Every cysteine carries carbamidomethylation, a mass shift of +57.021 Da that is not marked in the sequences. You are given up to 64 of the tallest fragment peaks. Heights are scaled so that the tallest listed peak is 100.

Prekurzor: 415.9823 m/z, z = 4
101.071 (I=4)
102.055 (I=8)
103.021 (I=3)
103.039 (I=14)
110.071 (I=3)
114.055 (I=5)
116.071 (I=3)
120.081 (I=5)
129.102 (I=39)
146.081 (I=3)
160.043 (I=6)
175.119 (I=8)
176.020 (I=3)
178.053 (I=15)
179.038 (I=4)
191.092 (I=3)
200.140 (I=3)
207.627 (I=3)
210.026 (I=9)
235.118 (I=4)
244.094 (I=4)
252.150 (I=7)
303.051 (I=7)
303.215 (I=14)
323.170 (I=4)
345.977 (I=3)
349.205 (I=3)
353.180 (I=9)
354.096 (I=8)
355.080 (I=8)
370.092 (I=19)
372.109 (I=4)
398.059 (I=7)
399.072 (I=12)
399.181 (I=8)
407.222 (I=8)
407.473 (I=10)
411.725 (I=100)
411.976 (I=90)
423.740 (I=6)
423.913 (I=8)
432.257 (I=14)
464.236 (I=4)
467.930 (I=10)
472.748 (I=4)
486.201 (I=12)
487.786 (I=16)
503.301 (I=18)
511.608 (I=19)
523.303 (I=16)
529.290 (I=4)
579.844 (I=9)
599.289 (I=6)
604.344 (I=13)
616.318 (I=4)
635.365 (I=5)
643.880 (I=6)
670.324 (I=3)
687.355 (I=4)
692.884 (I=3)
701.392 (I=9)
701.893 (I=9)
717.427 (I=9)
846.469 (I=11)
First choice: KMDQLAKELTAEKR [99%]
Modifications: none
Precursor error: +1.4 ppm
Backbone bonds with an ion: 13 of 13
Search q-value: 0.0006
Protein's organism: Homo sapiens
Residues the ladder does not order: none
Annotated peaks:
ion	m/z
y1	175.119
y2	303.215
y3	432.257
y4	503.301
y4^2+	252.150
y5	604.344
y6	717.427
y7	846.469
y7^2+	423.740
y8^2+	487.786
y9^2+	523.303
y9^3+	349.205
y10^2+	579.844
y11^2+	643.880
y12^2+	701.392
y12^3+	467.930
y13^3+	511.608
b5	616.318
b6	687.355
b8^2+	472.748
b9^2+	529.290
y3-H2O^2+	207.627
y11-NH3^2+	635.365
y12-NH3^2+	692.884
b4-NH3	486.201
b5-NH3	599.289
b6-NH3	670.324
b8-NH3^2+	464.236
prec-NH3^4+	411.725
int AK	200.140
int DQ	244.094
imm. Q	101.071
imm. E	102.055
prec-NH3^4+ isotope	411.976
y12^2+ isotope	701.893

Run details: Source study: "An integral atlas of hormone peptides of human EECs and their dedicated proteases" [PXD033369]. Sample origin: Homo sapiens. Conditions of this sample: genotype: CPE knockout. Digestion protocol: none (no protease). Instrument used: Orbitrap Exploris 480.